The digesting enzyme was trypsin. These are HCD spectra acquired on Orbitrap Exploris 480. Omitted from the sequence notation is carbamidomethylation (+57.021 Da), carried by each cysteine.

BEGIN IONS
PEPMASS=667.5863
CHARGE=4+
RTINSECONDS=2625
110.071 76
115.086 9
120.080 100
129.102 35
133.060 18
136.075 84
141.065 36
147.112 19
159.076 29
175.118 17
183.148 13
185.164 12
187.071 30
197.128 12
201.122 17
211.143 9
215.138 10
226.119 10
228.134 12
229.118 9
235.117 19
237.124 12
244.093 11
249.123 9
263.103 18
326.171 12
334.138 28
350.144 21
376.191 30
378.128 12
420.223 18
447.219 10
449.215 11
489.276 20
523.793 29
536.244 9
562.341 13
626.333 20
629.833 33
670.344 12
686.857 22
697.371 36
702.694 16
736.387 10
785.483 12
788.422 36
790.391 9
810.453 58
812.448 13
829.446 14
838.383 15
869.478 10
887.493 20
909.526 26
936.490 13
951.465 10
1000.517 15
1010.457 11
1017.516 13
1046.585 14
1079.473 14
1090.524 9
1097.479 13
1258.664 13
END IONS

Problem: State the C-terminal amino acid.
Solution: That is arginine (R).

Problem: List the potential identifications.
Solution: ADFDLPHDVSVVNPDHVIAHLSGGR, probability 99%

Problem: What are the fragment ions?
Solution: immonium H (110.071); immonium F (120.080); a2 (159.076); y1 (175.118); internal LP-CO (183.148); b2 (187.071); internal LS (201.122); internal LP (211.143); internal DL (229.118); internal PH (235.117); internal DF (263.103); internal DLP (326.171); b3 (334.138); internal PHD (350.144); y4 (376.191); internal DFD (378.128); y12^3 (420.223); internal PHDV (449.215); y5 (489.276); y10^2 (523.793); internal PHDVS (536.244); y6 (626.333); y12^2 (629.833); y19^3 (670.344); y13^2 (686.857); y7 (697.371); y20^3 (702.694); y14^2 (736.387); y8 (810.453); y16^2 (829.446); y9 (909.526); y18^2 (936.490); b9 (1010.457); y10 (1046.585); b10-H2O (1079.473); b10 (1097.479); y12 (1258.664)

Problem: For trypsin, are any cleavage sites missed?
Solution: No missed sites.

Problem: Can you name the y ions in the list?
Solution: y1, y4, y5, y6, y7, y8, y9, y10, y12, y13, y14, y16, y18, y19 and y20.

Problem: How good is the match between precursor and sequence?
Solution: The mass error is -1.5 ppm, as the calculated m/z is 667.5873.

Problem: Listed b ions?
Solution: b2, b3, b9 and b10.